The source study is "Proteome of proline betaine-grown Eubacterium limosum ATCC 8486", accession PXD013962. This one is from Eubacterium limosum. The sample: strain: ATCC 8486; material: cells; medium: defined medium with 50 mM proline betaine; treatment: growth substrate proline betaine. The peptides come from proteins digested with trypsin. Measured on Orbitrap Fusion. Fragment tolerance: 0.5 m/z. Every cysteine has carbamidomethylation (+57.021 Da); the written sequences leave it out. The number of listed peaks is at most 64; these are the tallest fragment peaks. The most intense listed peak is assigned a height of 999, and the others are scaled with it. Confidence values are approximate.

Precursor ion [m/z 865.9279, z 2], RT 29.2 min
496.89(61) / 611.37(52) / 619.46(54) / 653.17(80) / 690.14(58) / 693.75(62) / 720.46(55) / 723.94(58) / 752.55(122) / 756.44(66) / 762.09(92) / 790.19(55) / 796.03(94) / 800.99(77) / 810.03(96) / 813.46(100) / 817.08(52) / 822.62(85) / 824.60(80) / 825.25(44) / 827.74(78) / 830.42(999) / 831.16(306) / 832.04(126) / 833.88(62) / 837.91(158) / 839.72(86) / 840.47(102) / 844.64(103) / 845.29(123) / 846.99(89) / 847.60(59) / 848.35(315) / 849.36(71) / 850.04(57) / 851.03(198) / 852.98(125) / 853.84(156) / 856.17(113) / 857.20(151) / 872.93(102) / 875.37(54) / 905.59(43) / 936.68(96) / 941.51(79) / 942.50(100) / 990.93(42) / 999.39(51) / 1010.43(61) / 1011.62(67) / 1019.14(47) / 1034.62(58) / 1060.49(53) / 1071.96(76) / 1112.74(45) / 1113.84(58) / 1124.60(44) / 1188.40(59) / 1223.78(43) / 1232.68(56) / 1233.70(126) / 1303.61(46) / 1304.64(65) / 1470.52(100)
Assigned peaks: 857.20: p-H2O 2+, 1233.70: y11, 942.50: y8, 756.44: y7, 1304.64: y12, 619.46: y6, 1112.74: b10
Call: LLSLAGAYWHGDAN[+0.9840]NK, probability 45% / LLSLAGAYWHGDANN[+0.9840]K, probability 20%
The site of the modification is ambiguous.
Observed mass: 1729.841 Da